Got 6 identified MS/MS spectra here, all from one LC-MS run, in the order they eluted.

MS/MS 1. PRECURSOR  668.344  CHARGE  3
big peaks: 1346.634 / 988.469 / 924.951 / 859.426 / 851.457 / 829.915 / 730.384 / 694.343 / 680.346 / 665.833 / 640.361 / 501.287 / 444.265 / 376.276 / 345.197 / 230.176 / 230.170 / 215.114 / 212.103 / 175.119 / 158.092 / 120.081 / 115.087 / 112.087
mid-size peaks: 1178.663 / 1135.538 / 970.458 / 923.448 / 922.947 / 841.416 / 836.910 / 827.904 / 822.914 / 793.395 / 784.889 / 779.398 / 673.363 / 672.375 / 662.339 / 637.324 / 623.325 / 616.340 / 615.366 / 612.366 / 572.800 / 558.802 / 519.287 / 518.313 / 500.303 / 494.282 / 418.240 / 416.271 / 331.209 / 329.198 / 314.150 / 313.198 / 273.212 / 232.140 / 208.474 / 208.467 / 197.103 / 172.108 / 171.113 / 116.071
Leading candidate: [+229.1629]-DVGRPNFEEGGPTSVGR, probability 99%
Formula: C82[13C]4H136N25[15N]O29; Monoisotopic mass: 2002.0071 Da; Residues whose order the peaks leave open: P5-N6
Peak assignments: {"112.09": "imm R-NH3", "120.08": "imm F", "158.09": "y1-NH3", "175.12": "y1", "212.10": "internal PN", "215.11": "y2-NH3", "230.17": "cleaved tag", "232.14": "y2", "313.20": "y3-H2O", "329.20": "b4^2", "331.21": "y3", "345.20": "b1", "416.27": "a2", "418.24": "y4", "444.27": "b2", "501.29": "b3", "519.29": "y5", "572.80": "b8^2", "616.34": "y6", "637.32": "b9^2", "640.36": "b4-NH3", "662.34": "precursor-H2O^3", "665.83": "b10^2", "673.36": "y7", "694.34": "b11^2", "730.38": "y8", "793.40": "b13^2", "827.90": "b14-H2O^2", "829.92": "y16^2", "836.91": "b14^2", "841.42": "y9-H2O", "851.46": "b6-NH3", "859.43": "y9", "970.46": "y10-H2O", "988.47": "y10", "1135.54": "y11", "1346.63": "y13"}

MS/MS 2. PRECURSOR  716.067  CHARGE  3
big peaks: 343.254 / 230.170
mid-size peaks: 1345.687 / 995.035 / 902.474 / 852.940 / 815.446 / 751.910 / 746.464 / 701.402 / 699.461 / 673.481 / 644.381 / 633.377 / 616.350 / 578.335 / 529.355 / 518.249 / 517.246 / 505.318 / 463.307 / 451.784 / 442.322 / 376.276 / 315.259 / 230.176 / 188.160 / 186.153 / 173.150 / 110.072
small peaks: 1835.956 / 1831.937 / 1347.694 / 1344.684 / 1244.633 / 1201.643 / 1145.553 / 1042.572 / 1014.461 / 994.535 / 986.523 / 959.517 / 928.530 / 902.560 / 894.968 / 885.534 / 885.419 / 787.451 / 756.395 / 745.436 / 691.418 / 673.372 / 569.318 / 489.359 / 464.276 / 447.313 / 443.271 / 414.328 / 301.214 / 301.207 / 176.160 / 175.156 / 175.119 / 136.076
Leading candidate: [+229.1629]-LVSDGNINSDRIQEK[+229.1629], probability 99%
Formula: C85[13C]8H158N24[15N]2O31; Monoisotopic mass: 2145.1795 Da; Residues whose order the peaks leave open: S9-D10
Peak assignments: {"230.17": "cleaved tag", "315.26": "a1", "343.25": "b1", "376.28": "y1", "414.33": "a2", "442.32": "b2", "443.27": "y5-NH3^2", "451.78": "y5^2", "505.32": "y2", "529.36": "b3", "616.35": "y3-NH3", "633.38": "y3", "644.38": "b4", "701.40": "b5", "746.46": "y4", "751.91": "y11^2", "787.45": "a6", "815.45": "b6", "852.94": "y13^2", "885.53": "y5-NH3", "902.47": "y14^2", "902.56": "y5", "928.53": "b7", "1042.57": "b8", "1201.64": "y8-NH3", "1244.63": "b10"}

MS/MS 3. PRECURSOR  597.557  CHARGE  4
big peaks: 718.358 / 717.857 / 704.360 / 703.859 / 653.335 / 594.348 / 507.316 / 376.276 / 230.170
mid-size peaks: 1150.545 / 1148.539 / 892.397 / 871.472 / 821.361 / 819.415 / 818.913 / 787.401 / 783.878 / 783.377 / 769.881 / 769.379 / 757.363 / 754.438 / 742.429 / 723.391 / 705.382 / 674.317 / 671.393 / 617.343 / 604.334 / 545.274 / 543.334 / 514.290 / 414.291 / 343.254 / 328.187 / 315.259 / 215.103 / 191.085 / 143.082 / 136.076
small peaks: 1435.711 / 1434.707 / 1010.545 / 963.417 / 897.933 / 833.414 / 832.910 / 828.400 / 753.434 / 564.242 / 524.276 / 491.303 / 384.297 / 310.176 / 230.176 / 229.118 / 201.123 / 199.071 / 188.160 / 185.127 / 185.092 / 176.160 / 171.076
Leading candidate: [+229.1629]-LAEQAERYDEMVESMK[+229.1629], probability 99%
Formula: C96[13C]8H169N23[15N]2O34S2; Monoisotopic mass: 2386.1914 Da; Residues whose order the peaks leave open: Y8-D9
Peak assignments: {"136.08": "imm Y", "201.12": "internal VE-CO", "229.12": "internal VE", "230.17": "cleaved tag", "315.26": "a1", "343.25": "b1", "376.28": "y1", "414.29": "b2", "507.32": "y2", "514.29": "b7^2", "543.33": "b3", "564.24": "internal ERYD", "594.35": "y3", "653.34": "b9^2", "671.39": "b4", "705.38": "y4-H2O", "717.86": "b10^2", "718.36": "b10^2 M+1", "723.39": "y4", "742.43": "b5", "783.38": "b11^2", "783.88": "b11^2 M+1", "832.91": "b12^2", "833.41": "b12^2 M+1", "871.47": "b6", "1010.55": "b7-NH3", "1434.71": "b10", "1435.71": "b10 M+1"}

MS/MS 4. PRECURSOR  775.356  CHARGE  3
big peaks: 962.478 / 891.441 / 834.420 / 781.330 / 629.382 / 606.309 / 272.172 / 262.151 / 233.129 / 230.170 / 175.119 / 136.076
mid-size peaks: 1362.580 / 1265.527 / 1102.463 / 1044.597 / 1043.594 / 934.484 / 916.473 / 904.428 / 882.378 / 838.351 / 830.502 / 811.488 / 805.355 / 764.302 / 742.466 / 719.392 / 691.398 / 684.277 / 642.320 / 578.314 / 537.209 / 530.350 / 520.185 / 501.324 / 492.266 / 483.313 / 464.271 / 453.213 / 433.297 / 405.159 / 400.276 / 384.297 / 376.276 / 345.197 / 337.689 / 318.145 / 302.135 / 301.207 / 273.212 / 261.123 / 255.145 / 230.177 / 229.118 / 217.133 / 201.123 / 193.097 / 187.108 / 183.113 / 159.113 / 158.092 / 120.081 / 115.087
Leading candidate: [+229.1629]-DFNLDGAPYGYTPFC[+57.0215]DSR, probability 99%
Formula: C101[13C]4H147N24[15N]O33S; Monoisotopic mass: 2323.0418 Da; Residues whose order the peaks leave open: G10-Y11, C15-D16
Peak assignments: {"120.08": "imm F", "136.08": "imm Y", "158.09": "y1-NH3", "175.12": "y1", "201.12": "internal LD-CO", "229.12": "internal LD", "230.17": "cleaved tag", "233.13": "internal PY-CO", "261.12": "internal PY", "262.15": "y2", "318.15": "internal PYG", "345.20": "b1", "405.16": "internal PFC[+57.0215]", "464.27": "a2", "492.27": "b2", "520.19": "y4-NH3", "537.21": "y4", "578.31": "a3", "606.31": "b3", "684.28": "y5", "691.40": "a4", "719.39": "b4", "764.30": "y6-NH3", "781.33": "y6", "834.42": "b5", "882.38": "y7", "891.44": "b6", "934.48": "a7", "962.48": "b7", "1102.46": "y9", "1265.53": "y10", "1362.58": "y11"}

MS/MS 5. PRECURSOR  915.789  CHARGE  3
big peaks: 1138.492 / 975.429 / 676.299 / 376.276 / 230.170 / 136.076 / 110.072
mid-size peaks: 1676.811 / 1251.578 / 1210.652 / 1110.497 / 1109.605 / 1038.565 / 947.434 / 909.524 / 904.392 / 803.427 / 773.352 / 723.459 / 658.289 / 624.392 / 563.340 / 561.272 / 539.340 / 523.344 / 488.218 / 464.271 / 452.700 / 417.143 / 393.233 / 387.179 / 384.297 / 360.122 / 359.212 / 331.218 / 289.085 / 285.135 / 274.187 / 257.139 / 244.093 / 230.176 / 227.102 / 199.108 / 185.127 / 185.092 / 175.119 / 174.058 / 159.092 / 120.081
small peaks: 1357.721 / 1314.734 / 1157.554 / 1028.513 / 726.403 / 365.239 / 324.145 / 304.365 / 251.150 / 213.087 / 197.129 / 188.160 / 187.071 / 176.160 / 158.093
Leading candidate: [+229.1629]-ESDDPMAYIHFTAEGEVTFK[+229.1629], probability 99%
Formula: C118[13C]8H187N25[15N]2O39S; Monoisotopic mass: 2744.3409 Da; Residues whose order the peaks leave open: S2-D3
Peak assignments: {"110.07": "imm H", "120.08": "imm F", "136.08": "imm Y", "185.09": "internal DP-CO", "187.07": "internal EG", "213.09": "internal DP", "230.17": "cleaved tag", "251.15": "internal IH", "257.14": "internal HF-CO", "285.14": "internal HF", "331.22": "a1", "359.21": "b1", "376.28": "y1", "523.34": "y2", "561.27": "b3", "624.39": "y3", "658.29": "b4-H2O", "676.30": "b4", "723.46": "y4", "773.35": "b5", "904.39": "b6", "909.52": "y6", "947.43": "b15^2", "975.43": "b7", "1038.57": "y7", "1109.61": "y8", "1110.50": "a8", "1138.49": "b8", "1210.65": "y9", "1251.58": "b9", "1357.72": "y10"}

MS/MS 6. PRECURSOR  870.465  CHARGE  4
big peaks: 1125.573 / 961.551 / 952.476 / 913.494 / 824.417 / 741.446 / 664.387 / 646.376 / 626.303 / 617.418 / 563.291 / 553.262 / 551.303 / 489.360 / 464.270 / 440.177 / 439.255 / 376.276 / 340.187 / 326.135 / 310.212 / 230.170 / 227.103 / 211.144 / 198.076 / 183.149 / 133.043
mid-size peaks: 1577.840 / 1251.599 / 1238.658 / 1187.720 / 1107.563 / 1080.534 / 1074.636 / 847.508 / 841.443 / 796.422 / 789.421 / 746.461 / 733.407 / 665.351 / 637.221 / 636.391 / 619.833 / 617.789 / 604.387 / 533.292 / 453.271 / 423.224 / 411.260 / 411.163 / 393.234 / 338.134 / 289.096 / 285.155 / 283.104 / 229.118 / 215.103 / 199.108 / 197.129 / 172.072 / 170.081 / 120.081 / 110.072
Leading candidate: [+229.1629]-YASIC[+57.0215]QQNGIVPIVEPEILPDGDHDLK[+229.1629], probability 99%
Formula: C149[13C]8H250N36[15N]2O48S; Monoisotopic mass: 3477.8220 Da; Residues whose order the peaks leave open: N8-G9, I10-E15, P16-I18, P20-D21, G22-D23
Peak assignments: {"110.07": "imm H", "133.04": "imm C(cam)", "172.07": "internal NG", "183.15": "internal PI-CO", "197.13": "internal VP", "199.11": "internal EP-CO", "211.14": "internal PI", "227.10": "internal EP", "229.12": "internal VE", "230.17": "cleaved tag", "285.16": "internal NGI", "289.10": "internal C[+57.0215]Q", "310.21": "internal IVP", "340.19": "internal PEI", "376.28": "y1", "393.23": "b1", "439.26": "internal PIVE", "453.27": "internal PEIL", "464.27": "b2", "489.36": "y2", "533.29": "b3-H2O", "551.30": "b3", "563.29": "y8^2", "604.39": "y3", "619.83": "y9^2", "636.39": "a4", "637.22": "internal PDGDHD", "646.38": "b4-H2O", "664.39": "b4", "665.35": "internal PIVEPE", "741.45": "y4", "789.42": "y12^2", "796.42": "a5", "824.42": "b5", "913.49": "y6", "952.48": "b6", "1080.53": "b7", "1107.56": "y8-H2O", "1125.57": "y8", "1238.66": "y9", "1251.60": "b9", "1577.84": "y12"}

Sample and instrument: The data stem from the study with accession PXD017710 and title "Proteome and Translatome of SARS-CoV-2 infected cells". The sample comes from Homo sapiens. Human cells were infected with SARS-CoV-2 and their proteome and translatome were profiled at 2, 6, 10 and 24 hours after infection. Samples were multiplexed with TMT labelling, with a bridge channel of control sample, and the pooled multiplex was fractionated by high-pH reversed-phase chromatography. Sample details: run type: fraction series; material: cells; fraction: 3. Peptides were produced with trypsin as the protease. Acquired on Q Exactive HF with HCD.